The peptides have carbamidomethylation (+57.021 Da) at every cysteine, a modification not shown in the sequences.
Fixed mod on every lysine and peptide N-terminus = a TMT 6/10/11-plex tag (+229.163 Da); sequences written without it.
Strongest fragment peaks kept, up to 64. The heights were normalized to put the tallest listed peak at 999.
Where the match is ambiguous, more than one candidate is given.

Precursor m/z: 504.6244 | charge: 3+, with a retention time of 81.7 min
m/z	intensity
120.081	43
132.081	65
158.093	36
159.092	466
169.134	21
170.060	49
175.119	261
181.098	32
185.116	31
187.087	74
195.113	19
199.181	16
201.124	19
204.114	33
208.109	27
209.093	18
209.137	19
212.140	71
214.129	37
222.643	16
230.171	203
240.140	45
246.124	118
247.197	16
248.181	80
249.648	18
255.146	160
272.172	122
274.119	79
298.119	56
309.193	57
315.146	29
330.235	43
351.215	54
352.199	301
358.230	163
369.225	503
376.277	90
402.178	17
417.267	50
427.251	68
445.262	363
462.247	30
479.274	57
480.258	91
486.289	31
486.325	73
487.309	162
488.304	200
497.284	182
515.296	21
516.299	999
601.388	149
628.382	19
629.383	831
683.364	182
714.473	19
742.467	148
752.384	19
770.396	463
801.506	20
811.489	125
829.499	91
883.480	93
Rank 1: QSALISWQPPR
Certainty: 0.99
Mods: only the fixed ones
Monoisotopic mass: 1510.8459 Da
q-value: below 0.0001
Protein: Tenascin-R (Tnr, Q8BYI9)
Protein's organism: Mus musculus
Measured neutral mass: 1510.851 Da
Order not shown by the fragments: none
Annotation:
y1 175.119
y2 272.172
y3 369.225
y3++ 185.116
y4 497.284
y5 683.364
y6 770.396
y7 883.480
b1 358.230
b2 445.262
b3 516.299
b4 629.383
b5 742.467
b6 829.499
y1-NH3 158.093
y2-NH3 255.146
y3-H2O 351.215
y3-NH3 352.199
y4-H2O 479.274
y4-NH3 480.258
y6-H2O 752.384
b2-H2O 427.251
b6-H2O 811.489
a1 330.235
a2 417.267
a3 488.304
a4 601.388
a5 714.473
a6 801.506
internal-PP 195.113
internal-IS 201.124
internal-SW-CO 246.124
internal-SW 274.119
internal-WQ 315.146
internal-SWQ 402.178
immonium W 159.092
cleaved tag 230.171

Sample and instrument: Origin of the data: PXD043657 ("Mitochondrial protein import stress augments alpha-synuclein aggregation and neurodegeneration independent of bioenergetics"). The sample material stems from Mus musculus. Sample conditions: material: spinal cord, Triton X-100 insoluble fraction; extract: 0.5% Triton X-100 insoluble fraction. Enzymatic digestion was performed using trypsin. Acquisition was done on Orbitrap Fusion Lumos.